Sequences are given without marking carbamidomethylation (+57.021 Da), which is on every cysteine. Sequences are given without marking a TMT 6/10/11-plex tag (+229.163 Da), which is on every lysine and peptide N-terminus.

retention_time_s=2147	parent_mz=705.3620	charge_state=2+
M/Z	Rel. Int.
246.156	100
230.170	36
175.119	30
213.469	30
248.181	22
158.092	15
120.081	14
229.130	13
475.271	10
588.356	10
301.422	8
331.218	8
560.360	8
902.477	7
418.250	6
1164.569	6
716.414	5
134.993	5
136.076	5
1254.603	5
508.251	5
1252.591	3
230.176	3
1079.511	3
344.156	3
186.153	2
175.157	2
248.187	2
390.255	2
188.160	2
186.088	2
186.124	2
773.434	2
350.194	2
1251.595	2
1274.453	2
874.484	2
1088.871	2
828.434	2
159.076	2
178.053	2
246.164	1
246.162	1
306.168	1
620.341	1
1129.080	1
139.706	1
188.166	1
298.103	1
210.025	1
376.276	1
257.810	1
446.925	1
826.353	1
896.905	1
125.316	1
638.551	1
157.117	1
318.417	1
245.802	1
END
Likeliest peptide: TSGLQGEFDAR (0.90)
Monoisotopic mass: 1408.7149 Da
Precursor mass error: -3.9 ppm
Cleavages seen: 9 of 10
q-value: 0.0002
Taxon: Mus musculus
Measured neutral mass: 1408.709 Da
Residues the ladder does not order: F8-D9
Ion assignments:
- 246.156: y2
- 230.170: intact tag
- 175.119: y1
- 158.092: y1-NH3
- 120.081: Imm-F
- 229.130: y2-NH3
- 475.271: b3
- 588.356: b4
- 331.218: b1
- 560.360: a4
- 902.477: b7
- 418.250: b2
- 1164.569: b9
- 716.414: b5
- 508.251: y4
- 1079.511: y10
- 344.156: y3-NH3
- 390.255: a2
- 186.088: internal QG
- 773.434: b6
- 874.484: a7

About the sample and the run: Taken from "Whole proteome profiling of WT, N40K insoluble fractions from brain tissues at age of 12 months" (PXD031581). Species of origin: Mus musculus. Digestion: trypsin. Mass spectrometer: Q Exactive HF. Fragmentation method: HCD.